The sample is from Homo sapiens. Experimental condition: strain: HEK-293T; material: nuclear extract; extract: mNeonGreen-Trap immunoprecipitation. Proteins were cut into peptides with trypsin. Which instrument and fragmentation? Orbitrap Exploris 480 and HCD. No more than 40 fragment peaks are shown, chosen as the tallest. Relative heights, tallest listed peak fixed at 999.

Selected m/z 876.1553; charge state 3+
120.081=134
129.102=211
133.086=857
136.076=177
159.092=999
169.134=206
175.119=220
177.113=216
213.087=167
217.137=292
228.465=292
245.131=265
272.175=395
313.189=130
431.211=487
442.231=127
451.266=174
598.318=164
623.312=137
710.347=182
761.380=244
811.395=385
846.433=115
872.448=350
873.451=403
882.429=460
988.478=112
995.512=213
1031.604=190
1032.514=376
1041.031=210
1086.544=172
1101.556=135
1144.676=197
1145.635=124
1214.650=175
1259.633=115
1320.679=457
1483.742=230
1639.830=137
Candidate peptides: {"QALQLAACGLAGGSAAVLFSAVAVGKPR": "60%", "anything else": "40%"}
Observed mass: 2625.444 Da
Peak assignments:
* 272.175 = y2
* 175.119 = y1
* 1144.676 = y11
* 1031.604 = y10
* 120.081 = immonium F
* 313.189 = b3
Likely also present: LMWIPDTKGVYPDLLATSGDYLR/3 at m/z 875.45, with b2 245.131, b3 431.211, y3 451.266, y6 710.347, y7 811.395, y8 882.429, y12 1320.679, y13 1483.742, y15 1639.830